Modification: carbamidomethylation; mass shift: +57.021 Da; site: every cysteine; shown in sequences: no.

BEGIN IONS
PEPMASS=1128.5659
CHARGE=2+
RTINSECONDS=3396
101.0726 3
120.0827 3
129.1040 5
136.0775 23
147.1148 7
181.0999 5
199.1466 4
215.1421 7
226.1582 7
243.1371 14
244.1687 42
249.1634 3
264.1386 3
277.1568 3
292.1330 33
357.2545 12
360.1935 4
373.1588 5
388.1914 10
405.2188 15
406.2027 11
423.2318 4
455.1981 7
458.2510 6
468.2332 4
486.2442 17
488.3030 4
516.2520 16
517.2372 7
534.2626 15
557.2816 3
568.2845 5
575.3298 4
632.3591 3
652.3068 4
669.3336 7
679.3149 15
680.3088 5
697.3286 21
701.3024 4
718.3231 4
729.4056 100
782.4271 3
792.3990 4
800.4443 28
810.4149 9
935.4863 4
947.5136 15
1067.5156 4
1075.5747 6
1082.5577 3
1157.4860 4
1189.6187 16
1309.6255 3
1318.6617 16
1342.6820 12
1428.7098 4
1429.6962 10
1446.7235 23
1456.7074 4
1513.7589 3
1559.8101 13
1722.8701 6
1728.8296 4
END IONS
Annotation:
m/z 729.4056: y7
m/z 244.1687: y2
m/z 292.1330: YQ internal
m/z 800.4443: y8
m/z 1446.7235: y13
m/z 136.0775: Y immonium
m/z 697.3286: b5
m/z 486.2442: PGSML internal
m/z 1189.6187: y11
m/z 516.2520: b4-H2O
m/z 1318.6617: y12
m/z 534.2626: b4
m/z 947.5136: y9
m/z 405.2188: LYQ internal
m/z 679.3149: b5-H2O
m/z 243.1371: b2
m/z 1559.8101: y14
m/z 357.2545: y3
m/z 406.2027: b3
m/z 388.1914: b3-H2O
m/z 1429.6962: y13-NH3
m/z 810.4149: b6
m/z 455.1981: YQY internal
m/z 215.1421: a2
m/z 517.2372: b4-NH3
m/z 669.3336: a5
m/z 226.1582: y2-H2O
m/z 147.1148: y1
m/z 1722.8701: y15
m/z 1075.5747: y10
m/z 373.1588: PGSM internal
m/z 129.1040: y1-H2O
m/z 568.2845: LYQY internal
m/z 1067.5156: b8
m/z 792.3990: b6-H2O
m/z 575.3298: y5
m/z 1428.7098: y13-H2O
m/z 782.4271: y8-H2O
m/z 277.1568: LY internal
m/z 264.1386: YQ-CO internal
m/z 1309.6255: b10
m/z 249.1634: LY-CO internal
m/z 120.0827: F immonium
m/z 101.0726: Q immonium
Potential peptides: {"ELYQYIQENQFAPGSMLPK": "confident, 99%"}
Modifications: none; Monoisotopic mass: 2255.0933 Da; Intensity explained: 87%; Protein: Carbamate kinase (arcC, A0AAW9JQ06); Position in protein: 257-275; Species: Carnobacterium maltaromaticum; Order not shown by the fragments: E1-L2, P13-G14, S15-M16

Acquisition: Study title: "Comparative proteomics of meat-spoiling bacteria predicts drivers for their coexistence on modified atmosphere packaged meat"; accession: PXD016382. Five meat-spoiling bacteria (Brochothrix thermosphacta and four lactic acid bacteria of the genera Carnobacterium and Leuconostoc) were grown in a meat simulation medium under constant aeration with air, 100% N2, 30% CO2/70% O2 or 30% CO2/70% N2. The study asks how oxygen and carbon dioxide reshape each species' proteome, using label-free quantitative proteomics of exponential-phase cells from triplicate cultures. The sample: material: bacterial cells; medium: meat simulation medium; time: exponential growth phase. Proteolysis was carried out with trypsin. The instrument in this experiment was Q Exactive HF-X; ions were fragmented by HCD.